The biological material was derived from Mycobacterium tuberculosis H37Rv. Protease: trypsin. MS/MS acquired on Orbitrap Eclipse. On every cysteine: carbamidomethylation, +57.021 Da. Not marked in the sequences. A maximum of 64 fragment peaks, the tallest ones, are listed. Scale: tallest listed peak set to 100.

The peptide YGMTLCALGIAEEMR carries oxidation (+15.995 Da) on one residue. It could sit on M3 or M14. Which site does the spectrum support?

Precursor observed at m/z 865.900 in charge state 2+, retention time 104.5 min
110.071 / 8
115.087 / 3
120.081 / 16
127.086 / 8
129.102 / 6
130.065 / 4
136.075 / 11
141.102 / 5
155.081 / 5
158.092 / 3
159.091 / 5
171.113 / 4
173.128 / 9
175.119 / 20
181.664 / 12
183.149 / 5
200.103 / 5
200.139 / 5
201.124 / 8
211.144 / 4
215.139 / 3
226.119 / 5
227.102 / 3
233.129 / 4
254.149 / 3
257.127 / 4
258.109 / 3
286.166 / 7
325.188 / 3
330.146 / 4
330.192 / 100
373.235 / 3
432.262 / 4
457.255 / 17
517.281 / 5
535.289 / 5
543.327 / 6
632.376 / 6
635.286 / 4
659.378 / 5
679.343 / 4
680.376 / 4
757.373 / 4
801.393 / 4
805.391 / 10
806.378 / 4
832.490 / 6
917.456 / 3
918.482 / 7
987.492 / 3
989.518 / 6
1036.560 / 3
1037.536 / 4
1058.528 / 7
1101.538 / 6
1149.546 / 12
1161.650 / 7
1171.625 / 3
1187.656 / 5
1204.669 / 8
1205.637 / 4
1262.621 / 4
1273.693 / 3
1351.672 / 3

Site = M3; peptide = YGM(ox)TLCALGIAEEMR. Modification at M3 explains y7 at 805.391, y8 at 918.482 and y10 at 1149.546; modification at M14 does not.

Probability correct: 0.99
Peaks accounted for:
- y1, 175.119
- y10, 1149.546
- immonium Y, 136.075
- y7, 805.391
- y8, 918.482
- y9, 989.518
- y11, 1262.621
- y5, 635.286
- y1-NH3, 158.092